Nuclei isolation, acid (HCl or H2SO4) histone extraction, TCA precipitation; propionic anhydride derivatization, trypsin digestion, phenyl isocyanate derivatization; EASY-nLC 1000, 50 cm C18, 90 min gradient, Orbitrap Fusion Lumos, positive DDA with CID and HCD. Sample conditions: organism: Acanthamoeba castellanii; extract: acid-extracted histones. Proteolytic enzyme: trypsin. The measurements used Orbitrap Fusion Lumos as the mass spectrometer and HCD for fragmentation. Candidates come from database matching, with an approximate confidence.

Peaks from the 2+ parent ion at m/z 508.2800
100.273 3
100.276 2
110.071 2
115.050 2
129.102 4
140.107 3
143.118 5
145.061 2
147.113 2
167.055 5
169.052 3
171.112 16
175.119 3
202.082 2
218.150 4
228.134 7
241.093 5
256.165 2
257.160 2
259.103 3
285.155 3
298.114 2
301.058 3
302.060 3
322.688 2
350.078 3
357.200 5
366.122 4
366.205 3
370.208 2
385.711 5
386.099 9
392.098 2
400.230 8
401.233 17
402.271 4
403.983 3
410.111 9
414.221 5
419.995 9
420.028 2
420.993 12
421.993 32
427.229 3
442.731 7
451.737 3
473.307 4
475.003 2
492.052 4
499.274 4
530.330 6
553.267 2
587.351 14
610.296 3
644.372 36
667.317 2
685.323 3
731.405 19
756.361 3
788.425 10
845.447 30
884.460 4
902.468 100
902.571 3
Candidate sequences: {"IGGGSGGGAK(prop)AK": "90%"}
Mods: propionylation on K10
Chemical formula: C42H74N14O15
Theoretical neutral mass: 1014.5458 Da
Precursor mass error: -0.4 ppm
Matched intensity: 65%
Protein: DUF5679 domain-containing protein (NVIE_005420, A0A060HME1)
Location: 45-56
Measured neutral mass: 1014.545 Da
Residues whose order the peaks leave open: none
Marked peaks: 147.113 y_1 +K; 218.150 y_2 +A; 402.271 y_3 +K(prop); 473.307 y_4 +A; 530.330 y_5 +G; 587.351 y_6 +G; 644.372 y_7 +G; 322.688 y_7^2+; 731.405 y_8 +S; 366.205 y_8^2+; 788.425 y_9 +G; 845.447 y_10 +G; 902.468 y_11 +G; 451.737 y_11^2+; 171.112 b_2 +IG; 228.134 b_3 +G; 285.155 b_4 +G; 129.102 y_1-18; 357.200 y_8-18^2+; 385.711 y_9-18^2+; 414.221 y_10-18^2+; 884.460 y_11-18; 442.731 y_11-18^2+; 143.118 a_2; 257.160 a_4; 499.274 precursor-18^2+; 115.050 int. GG; 145.061 int. GS; 202.082 int. GGS; 256.165 int. AK(prop); 259.103 int. GGGS; 370.208 int. GGAK(prop)